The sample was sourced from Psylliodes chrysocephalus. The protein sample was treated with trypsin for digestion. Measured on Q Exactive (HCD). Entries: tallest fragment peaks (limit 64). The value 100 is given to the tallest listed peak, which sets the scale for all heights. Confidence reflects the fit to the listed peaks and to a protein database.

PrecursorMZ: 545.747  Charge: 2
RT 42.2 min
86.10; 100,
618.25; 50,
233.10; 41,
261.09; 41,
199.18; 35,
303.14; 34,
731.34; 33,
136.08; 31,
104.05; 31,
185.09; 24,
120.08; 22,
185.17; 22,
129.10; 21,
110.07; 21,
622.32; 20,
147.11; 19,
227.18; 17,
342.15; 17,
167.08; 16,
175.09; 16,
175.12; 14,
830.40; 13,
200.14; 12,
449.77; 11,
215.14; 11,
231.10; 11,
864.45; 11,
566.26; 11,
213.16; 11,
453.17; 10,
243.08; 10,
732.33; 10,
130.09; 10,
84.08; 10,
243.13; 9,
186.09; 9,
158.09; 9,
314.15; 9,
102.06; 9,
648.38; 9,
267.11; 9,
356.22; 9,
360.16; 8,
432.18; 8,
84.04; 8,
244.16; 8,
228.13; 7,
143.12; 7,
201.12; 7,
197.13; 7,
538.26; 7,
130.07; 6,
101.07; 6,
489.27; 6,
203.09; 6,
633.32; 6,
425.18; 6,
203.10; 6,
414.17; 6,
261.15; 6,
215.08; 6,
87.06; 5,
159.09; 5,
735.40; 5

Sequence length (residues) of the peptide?
Number of residues: 9.

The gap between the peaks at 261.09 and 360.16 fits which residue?
The match is valine (V): gap 99.07, residue mass 99.07.

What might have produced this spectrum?
#1 EMVLGEEHF, firm, 99%

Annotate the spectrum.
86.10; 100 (Imm-L/I),
618.25; 50 (y5),
233.10; 41 (a2),
261.09; 41 (b2),
199.18; 35 (?),
303.14; 34 (y2),
731.34; 33 (y6),
136.08; 31 (?),
104.05; 31 (Imm-M),
185.09; 24 (?),
120.08; 22 (Imm-F),
185.17; 22 (internal VL-CO),
129.10; 21 (?),
110.07; 21 (Imm-H),
622.32; 20 (?),
147.11; 19 (?),
227.18; 17 (?),
342.15; 17 (b3-H2O),
167.08; 16 (?),
175.09; 16 (?),
175.12; 14 (?),
830.40; 13 (y7),
200.14; 12 (?),
449.77; 11 (?),
215.14; 11 (?),
231.10; 11 (?),
864.45; 11 (?),
566.26; 11 (?),
213.16; 11 (internal VL),
453.17; 10 (internal GEEH),
243.08; 10 (b2-H2O),
732.33; 10 (?),
130.09; 10 (?),
84.08; 10 (?),
243.13; 9 (?),
186.09; 9 (?),
158.09; 9 (?),
314.15; 9 (?),
102.06; 9 (a1),
648.38; 9 (?),
267.11; 9 (internal EH),
356.22; 9 (?),
360.16; 8 (b3),
432.18; 8 (y3),
84.04; 8 (Imm-E-H2O),
244.16; 8 (?),
228.13; 7 (?),
143.12; 7 (?),
201.12; 7 (?),
197.13; 7 (?),
538.26; 7 (?),
130.07; 6 (?),
101.07; 6 (?),
489.27; 6 (?),
203.09; 6 (?),
633.32; 6 (?),
425.18; 6 (?),
203.10; 6 (?),
414.17; 6 (y3-H2O),
261.15; 6 (?),
215.08; 6 (?),
87.06; 5 (?),
159.09; 5 (?),
735.40; 5 (?)

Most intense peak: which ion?
The peak at m/z 86.10 belongs to Imm-L/I, i.e. the immonium ion of leucine or isoleucine.